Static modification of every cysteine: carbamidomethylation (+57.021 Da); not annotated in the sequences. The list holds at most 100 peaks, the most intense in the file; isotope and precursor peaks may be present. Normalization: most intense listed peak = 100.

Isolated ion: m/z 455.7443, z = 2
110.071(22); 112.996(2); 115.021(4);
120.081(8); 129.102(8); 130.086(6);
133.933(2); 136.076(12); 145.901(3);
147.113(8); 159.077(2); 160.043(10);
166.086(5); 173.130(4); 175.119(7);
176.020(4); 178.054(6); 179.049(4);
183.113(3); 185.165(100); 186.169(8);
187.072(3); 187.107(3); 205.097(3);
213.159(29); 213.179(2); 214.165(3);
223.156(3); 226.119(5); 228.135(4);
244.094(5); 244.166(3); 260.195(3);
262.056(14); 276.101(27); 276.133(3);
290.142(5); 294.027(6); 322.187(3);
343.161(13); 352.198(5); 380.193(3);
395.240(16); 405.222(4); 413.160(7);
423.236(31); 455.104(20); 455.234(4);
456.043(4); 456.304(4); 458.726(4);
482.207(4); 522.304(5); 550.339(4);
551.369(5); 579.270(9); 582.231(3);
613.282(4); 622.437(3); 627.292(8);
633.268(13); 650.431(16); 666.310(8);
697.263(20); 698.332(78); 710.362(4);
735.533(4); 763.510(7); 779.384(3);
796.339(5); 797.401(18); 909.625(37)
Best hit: LVATLHPC [near certain]
PTMs: only the fixed ones | Elemental formula: C40H67N11O11S | Protein: Regulator of nonsense transcripts 2 (UPF2, Q9HAU5) | Observed mass: 909.474 Da | Termini: one end was not made by the enzyme
Interpreted peaks: 110.071 imm H, 179.049 y1, 185.165 a2, 186.169 a2 iso1, 213.159 b2, 214.165 b2 iso1, 276.101 y2, 352.198 internal TLH, 413.160 y3, 423.236 internal ATLH, 627.292 y5, 698.332 y6, 779.384 y7-H2O, 797.401 y7

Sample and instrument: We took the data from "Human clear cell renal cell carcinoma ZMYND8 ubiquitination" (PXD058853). The specimen is from Homo sapiens. Sample details: strain: HEK293T; material: cell lysate immunoprecipitate; genotype: overexpression of tagged ZMYND8, ubiquitin and SPOP. Digestion enzyme: trypsin. MS used: LTQ Orbitrap Elite. Processing: isotope clusters collapsed and converted to charge 1; other peaks left as measured.